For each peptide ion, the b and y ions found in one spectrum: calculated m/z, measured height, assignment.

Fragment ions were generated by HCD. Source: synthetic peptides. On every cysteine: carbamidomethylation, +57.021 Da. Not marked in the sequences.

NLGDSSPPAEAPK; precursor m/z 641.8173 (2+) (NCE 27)
147.113 2 y(1)
228.134 42 b(2)
244.166 22 y(2)
285.156 6 b(3)
315.203 7 y(3)
355.198 3 y(7)++
400.183 9 b(4)
487.215 4 b(5)
574.247 4 b(6)
584.796 5 y(12)++
612.335 6 y(6)
709.388 65 y(7)
796.420 22 y(8)
883.452 27 y(9)
968.432 2 b(10)
998.479 19 y(10)
1039.469 2 b(11)
1055.500 100 y(11)

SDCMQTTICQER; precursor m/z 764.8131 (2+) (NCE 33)
175.119 23 y(1)
203.066 12 b(2)
304.162 12 y(2)
363.097 92 b(3)
432.220 16 y(3)
494.137 8 b(4)
592.251 73 y(4)
622.196 5 b(5)
705.335 37 y(5)
723.244 3 b(6)
806.383 59 y(6)
907.430 100 y(7)
1035.489 65 y(8)
1166.529 29 y(9)
1326.560 3 y(10)

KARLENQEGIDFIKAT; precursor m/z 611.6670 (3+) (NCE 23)
120.066 14 y(1)
191.103 33 y(2)
200.139 3 b(2)
299.687 2 b(5)++
319.198 38 y(3)
356.240 2 b(3)
356.709 5 b(6)++
404.234 3 y(7)++
420.738 25 b(7)++
432.282 13 y(4)
485.259 92 b(8)++
513.770 35 b(9)++
561.295 5 y(10)++
570.312 73 b(10)++
579.350 19 y(5)
598.367 6 b(5)
627.826 67 b(11)++
694.377 46 y(6)
701.360 54 b(12)++
712.410 6 b(6)
757.902 100 b(13)++
807.461 6 y(7)
821.949 46 b(14)++
840.469 5 b(7)
852.949 13 y(15)++
857.468 11 b(15)++
864.483 33 y(8)
969.511 3 b(8)
993.525 8 y(9)
1026.533 3 b(9)

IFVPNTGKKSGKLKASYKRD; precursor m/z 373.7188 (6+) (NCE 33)
134.045 6 y(1)
261.160 66 b(2)
290.146 17 y(2)
291.156 11 y(4)++
334.672 16 y(5)++
358.210 3 b(10)+++
360.228 12 b(3)
370.190 12 y(6)++
389.228 5 y(10)+++
418.241 41 y(3)
434.238 31 y(7)++
457.281 3 b(4)
460.937 4 y(12)+++
490.780 14 y(8)++
503.635 4 y(13)+++
522.642 17 y(14)+++
554.827 5 y(9)++
556.325 26 y(15)+++
581.304 25 y(4)
583.338 20 y(10)++
594.339 15 y(16)+++
626.854 38 y(11)++
668.336 61 y(5)
690.902 29 y(12)++
739.373 100 y(6)
754.949 3 y(13)++
783.460 7 y(14)++
867.468 35 y(7)
980.552 15 y(8)
1165.669 3 y(10)